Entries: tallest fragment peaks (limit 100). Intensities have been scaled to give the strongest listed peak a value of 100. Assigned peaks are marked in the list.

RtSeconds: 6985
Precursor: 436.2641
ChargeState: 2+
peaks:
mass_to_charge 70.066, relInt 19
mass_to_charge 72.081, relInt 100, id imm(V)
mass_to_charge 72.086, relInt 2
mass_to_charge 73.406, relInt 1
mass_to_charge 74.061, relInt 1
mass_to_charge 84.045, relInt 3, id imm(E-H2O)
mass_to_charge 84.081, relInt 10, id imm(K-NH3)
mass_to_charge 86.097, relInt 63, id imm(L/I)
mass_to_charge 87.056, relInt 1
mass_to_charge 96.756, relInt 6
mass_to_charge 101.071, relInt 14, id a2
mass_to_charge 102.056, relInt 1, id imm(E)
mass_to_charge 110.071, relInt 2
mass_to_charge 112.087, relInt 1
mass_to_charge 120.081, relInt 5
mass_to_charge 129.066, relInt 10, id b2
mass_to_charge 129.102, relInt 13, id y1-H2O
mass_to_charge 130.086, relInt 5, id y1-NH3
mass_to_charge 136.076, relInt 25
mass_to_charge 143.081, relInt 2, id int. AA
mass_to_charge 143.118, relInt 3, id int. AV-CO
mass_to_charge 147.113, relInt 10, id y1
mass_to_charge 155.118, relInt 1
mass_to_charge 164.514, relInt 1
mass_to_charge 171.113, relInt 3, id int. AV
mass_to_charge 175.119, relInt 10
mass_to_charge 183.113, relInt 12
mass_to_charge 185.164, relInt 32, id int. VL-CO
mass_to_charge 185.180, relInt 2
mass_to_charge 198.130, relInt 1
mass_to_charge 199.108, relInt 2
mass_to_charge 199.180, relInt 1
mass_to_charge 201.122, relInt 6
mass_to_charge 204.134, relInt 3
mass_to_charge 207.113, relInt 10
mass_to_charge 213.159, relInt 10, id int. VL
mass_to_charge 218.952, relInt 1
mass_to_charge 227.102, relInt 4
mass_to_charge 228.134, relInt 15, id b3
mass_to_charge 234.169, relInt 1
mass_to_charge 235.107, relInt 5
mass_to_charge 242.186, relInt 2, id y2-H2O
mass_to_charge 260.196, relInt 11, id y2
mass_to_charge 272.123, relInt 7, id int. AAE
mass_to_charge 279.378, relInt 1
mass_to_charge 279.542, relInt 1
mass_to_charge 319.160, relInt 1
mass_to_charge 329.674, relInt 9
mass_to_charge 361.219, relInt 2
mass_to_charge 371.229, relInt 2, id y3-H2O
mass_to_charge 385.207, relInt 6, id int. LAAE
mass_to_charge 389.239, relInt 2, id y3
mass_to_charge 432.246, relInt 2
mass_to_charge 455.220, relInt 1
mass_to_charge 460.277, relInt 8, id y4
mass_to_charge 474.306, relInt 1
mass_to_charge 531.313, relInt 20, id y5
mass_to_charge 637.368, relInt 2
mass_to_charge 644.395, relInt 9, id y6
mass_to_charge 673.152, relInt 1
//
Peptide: GAVLAAELK
ID confidence: very strong, 99%
Formula: C39H70N10O12
Calculated mass: 870.5175 Da
Error: -4.4 ppm
Backbone bonds with an ion: 7 of 8
Observed mass: 870.514 Da

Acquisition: The material is from Trichoplax sp. H2. The sample: material: whole animals. Proteins were cut into peptides with trypsin. Instrument: Q Exactive; fragmentation: HCD.